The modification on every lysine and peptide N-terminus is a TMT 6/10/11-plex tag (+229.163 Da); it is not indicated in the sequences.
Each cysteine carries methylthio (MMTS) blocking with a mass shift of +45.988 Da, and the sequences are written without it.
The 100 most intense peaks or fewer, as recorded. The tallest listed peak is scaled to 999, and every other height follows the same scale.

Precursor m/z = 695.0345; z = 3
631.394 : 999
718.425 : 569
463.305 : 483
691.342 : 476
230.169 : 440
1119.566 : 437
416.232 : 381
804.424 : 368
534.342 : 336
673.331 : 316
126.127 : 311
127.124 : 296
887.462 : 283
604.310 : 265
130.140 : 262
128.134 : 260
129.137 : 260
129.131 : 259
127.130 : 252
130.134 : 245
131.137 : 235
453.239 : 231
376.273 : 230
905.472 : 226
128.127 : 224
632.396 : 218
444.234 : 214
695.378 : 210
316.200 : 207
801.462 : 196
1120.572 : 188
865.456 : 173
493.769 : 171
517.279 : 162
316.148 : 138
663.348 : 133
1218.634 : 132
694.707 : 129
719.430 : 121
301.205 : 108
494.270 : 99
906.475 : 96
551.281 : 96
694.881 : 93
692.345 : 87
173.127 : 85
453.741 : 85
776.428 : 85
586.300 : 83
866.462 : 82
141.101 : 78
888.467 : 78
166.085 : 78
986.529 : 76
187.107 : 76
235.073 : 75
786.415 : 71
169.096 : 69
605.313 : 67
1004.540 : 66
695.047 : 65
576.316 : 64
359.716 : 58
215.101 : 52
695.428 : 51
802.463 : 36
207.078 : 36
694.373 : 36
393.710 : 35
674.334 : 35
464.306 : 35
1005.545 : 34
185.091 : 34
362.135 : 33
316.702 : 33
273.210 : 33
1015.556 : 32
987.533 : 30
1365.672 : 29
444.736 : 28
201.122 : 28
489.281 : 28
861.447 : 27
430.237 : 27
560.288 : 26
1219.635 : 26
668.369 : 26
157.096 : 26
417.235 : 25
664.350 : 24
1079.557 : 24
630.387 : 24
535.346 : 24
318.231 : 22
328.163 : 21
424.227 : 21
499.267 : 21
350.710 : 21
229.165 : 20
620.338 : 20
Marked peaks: 126.13 (reporter ion), 127.12 (reporter ion), 127.13 (reporter ion), 128.13 (reporter ion), 128.13 (reporter ion), 129.13 (reporter ion), 129.14 (reporter ion), 130.13 (reporter ion), 130.14 (reporter ion), 131.14 (reporter ion), 141.10 (int PA-CO), 157.10 (int SP-CO), 169.10 (int PA), 173.13 (int SL-CO), 185.09 (int SP), 187.11 (int VD-CO), 201.12 (int SL), 207.08 (int M[Oxidation]S-CO), 215.10 (int VD), 230.17 (tag ion), 235.07 (int M[Oxidation]S), 273.21 (a1+), 301.21 (b1+), 316.15 (int TVD), 316.20 (y4++), 316.70 (y4++ 13C), 350.71 (y5-H2O++), 359.72 (y5++), 362.14 (int DVM[Oxidation]), 376.27 (y1+), 416.23 (b2+), 417.24 (b2+ 13C), 424.23 (y6-H2O++), 463.31 (y2+), 464.31 (y2+ 13C), 489.28 (a3+), 499.27 (b3-H2O+), 517.28 (b3+), 534.34 (y3+), 535.35 (y3+ 13C), 576.32 (a4+), 586.30 (b4-H2O+), 604.31 (b4+), 605.31 (b4+ 13C), 631.39 (y4+), 632.40 (y4+ 13C), 663.35 (a5+), 664.35 (a5+ 13C), 673.33 (b5-H2O+), 674.33 (b5-H2O+ 13C), 691.34 (b5+), 692.35 (b5+ 13C), 718.43 (y5+), 719.43 (y5+ 13C), 776.43 (a6+), 786.42 (b6-H2O+), 801.46 (y6-CH4SO+), 802.46 (y6-CH4SO+ 13C), 804.42 (b6+), 865.46 (y6+), 866.46 (y6+ 13C), 887.46 (b7-H2O+), 888.47 (b7-H2O+ 13C), 905.47 (b7+), 906.48 (b7+ 13C), 986.53 (b8-H2O+), 987.53 (b8-H2O+ 13C), 1004.54 (b8+), 1005.55 (b8+ 13C), 1015.56 (y8-CH4SO+), 1079.56 (y8+), 1119.57 (b9+), 1120.57 (b9+ 13C), 1218.63 (b10+), 1219.64 (b10+ 13C), 1365.67 (b11+)
Rank 1: ADTSSLTVDVM[Oxidation]SPASK [secure, 99%]
PTMs: oxidation on M11
Elemental formula: C82[13C]8H153N19[15N]2O32S
Theoretical neutral mass: 2082.0920 Da
Error: -5.0 ppm
Intensity explained: 87%
Cleavages seen: 15 of 15
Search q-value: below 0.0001
Protein's organism: Rattus norvegicus
Observed mass: 2082.082 Da

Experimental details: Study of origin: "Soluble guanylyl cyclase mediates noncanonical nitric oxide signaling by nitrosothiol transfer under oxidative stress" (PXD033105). The study's record names Mus musculus and Rattus norvegicus. Enzyme: trypsin. Instrument = Q Exactive HF.